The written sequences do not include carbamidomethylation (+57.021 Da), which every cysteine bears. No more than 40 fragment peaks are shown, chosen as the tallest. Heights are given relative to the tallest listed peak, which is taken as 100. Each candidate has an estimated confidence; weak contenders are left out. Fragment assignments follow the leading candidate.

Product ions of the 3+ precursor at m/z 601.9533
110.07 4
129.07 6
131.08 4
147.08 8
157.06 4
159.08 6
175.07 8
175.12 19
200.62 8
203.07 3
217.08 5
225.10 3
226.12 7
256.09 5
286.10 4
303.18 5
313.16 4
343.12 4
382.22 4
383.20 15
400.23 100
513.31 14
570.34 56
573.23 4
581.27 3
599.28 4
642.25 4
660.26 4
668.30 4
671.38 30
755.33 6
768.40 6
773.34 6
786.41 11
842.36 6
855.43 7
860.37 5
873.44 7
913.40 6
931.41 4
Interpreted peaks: {"y1": 175.12, "y2": 303.18, "y3": 400.23, "y3++": 200.62, "y4": 513.31, "y5": 570.34, "y6": 671.38, "y7": 786.41, "y8": 873.44, "b2": 175.07, "b6": 573.23, "b7": 660.26, "b8": 773.34, "b9": 860.37, "b10": 931.41, "y3-H2O": 382.22, "y3-NH3": 383.20, "y7-H2O": 768.40, "y8-H2O": 855.43, "b2-H2O": 157.06, "b7-H2O": 642.25, "b8-H2O": 755.33, "b9-H2O": 842.36, "b10-H2O": 913.40, "a2": 147.08, "internal SA-CO": 131.08, "internal SA": 159.08, "internal SD": 203.07, "internal DT": 217.08, "internal SH": 225.10, "internal PQ": 226.12, "imm(H)": 110.07}
Candidate: SSSSSHSLSASDTGLPQR
Estimated confidence: 0.99
Mods: none; Precursor error: -0.8 ppm; Intensity explained: 92%; Cleavages seen: 13 of 17; Species: Homo sapiens; Measured neutral mass: 1802.838 Da

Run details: The sample comes from Homo sapiens. The experiment used HCD for fragmentation.